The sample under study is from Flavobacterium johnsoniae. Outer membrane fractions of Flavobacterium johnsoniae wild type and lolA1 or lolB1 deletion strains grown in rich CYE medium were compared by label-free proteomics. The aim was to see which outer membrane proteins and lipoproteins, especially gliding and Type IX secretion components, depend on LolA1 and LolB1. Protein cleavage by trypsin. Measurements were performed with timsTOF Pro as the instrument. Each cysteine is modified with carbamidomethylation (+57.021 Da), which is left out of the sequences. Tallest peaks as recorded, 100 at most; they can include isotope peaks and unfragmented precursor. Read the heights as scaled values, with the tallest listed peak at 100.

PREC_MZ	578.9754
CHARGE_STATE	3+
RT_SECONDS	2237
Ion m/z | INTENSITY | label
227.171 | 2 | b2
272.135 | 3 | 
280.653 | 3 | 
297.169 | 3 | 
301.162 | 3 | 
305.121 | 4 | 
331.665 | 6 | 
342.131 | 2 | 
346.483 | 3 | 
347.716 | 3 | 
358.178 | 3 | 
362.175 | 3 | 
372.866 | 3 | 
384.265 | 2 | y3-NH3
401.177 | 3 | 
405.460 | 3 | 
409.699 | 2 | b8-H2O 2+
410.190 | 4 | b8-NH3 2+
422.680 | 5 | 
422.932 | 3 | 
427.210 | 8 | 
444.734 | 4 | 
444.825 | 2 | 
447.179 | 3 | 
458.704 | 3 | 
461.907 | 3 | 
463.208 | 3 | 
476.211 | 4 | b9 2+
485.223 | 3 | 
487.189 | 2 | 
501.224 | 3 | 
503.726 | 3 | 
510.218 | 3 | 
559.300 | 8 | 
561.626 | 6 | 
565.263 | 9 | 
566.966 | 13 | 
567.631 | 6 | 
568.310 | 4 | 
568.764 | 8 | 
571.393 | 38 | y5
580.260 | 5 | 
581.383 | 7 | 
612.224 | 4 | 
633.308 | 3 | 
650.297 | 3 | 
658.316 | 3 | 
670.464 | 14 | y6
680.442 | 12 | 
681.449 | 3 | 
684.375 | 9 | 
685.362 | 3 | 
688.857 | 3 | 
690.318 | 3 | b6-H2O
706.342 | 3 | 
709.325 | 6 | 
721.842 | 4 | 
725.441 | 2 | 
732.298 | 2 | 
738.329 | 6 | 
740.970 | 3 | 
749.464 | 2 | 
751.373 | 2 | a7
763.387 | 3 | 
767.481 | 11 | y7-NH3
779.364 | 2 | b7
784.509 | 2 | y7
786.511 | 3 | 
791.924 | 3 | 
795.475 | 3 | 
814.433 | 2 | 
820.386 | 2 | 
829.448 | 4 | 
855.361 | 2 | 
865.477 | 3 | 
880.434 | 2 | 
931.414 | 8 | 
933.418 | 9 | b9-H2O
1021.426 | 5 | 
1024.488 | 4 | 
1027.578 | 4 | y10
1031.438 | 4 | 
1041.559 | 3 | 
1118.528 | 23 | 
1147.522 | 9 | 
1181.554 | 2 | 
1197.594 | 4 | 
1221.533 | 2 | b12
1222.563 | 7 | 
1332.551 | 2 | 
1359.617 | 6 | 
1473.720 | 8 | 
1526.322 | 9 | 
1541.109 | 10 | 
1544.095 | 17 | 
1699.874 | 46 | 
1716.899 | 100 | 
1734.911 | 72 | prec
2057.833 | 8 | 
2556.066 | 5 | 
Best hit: ILDRGEAGDNVGLLLR plus an aluminium ion in place of three protons (+23.958 Da), site not determined (40%)
Observed mass: 1733.904 Da